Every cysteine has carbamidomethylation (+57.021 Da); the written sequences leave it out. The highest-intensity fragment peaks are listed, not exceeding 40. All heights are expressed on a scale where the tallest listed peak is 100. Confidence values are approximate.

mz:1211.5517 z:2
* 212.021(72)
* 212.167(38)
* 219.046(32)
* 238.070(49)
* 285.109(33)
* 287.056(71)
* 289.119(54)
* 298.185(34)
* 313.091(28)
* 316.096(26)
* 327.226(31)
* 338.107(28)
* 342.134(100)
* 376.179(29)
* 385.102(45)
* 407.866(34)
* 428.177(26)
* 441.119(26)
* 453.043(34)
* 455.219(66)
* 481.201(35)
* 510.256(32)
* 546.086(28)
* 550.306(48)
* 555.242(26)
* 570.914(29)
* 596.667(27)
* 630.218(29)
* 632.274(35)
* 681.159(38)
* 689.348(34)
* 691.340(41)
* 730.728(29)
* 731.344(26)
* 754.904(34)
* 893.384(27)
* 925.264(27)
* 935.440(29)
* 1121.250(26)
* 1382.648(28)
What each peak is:
689.348 y6
630.218 b5
731.344 y13-H2O^2+
Likeliest peptide: CQPDELISLATEMMNPNETTK - low
Observed mass: 2421.089 Da

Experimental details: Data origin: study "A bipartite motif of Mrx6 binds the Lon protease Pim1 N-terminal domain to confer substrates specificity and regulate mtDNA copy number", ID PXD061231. Sample source (organism): Saccharomyces cerevisiae. Recorded for this sample: material: mitochondria. Enzyme: trypsin. Instrument | impact II. Charge deconvolution was applied to those fragments whose charge was readable.